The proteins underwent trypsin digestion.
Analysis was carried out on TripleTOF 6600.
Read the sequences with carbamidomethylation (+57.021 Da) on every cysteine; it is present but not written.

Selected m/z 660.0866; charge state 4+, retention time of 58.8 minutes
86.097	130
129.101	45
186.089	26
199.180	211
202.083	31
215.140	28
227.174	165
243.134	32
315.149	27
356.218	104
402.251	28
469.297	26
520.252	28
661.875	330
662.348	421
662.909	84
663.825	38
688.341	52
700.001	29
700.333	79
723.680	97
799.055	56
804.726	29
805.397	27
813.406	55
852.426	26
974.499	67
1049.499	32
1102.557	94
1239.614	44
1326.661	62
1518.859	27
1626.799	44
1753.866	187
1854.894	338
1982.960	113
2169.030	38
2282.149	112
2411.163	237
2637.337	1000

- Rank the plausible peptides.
  LIEIANETGADAISHGATGKGNDQVR (confidence 0.99)

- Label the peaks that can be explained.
  402.251 y3; 688.341 y6; 974.499 y9; 1102.557 y11; 1239.614 y12; 1326.661 y13; 663.825 y13²⁺; 813.406 y16²⁺; 1753.866 y18; 1854.894 y19; 1049.499 y21²⁺; 700.001 y21³⁺; 2169.030 y22; 723.680 y22³⁺; 2282.149 y23; 2411.163 y24; 227.174 b2; 356.218 b3; 469.297 b4; 199.180 a2; 2637.337 parent; 186.089 internal AN; 215.140 internal IE-CO; 243.134 internal IE; 86.097 Imm-L/I

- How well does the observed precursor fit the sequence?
  Calculation gives m/z 660.0861, hence an error of +0.7 ppm.

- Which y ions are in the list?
  y3, y6, y9, y11, y12, y13, y16, y18, y19, y21, y22, y23 and y24.

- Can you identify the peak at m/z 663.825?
  m/z 663.825 = y13²⁺; the last 13 residues (SHGATGKGNDQVR), charge 2+.

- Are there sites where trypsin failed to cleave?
  After K20; 1 in total.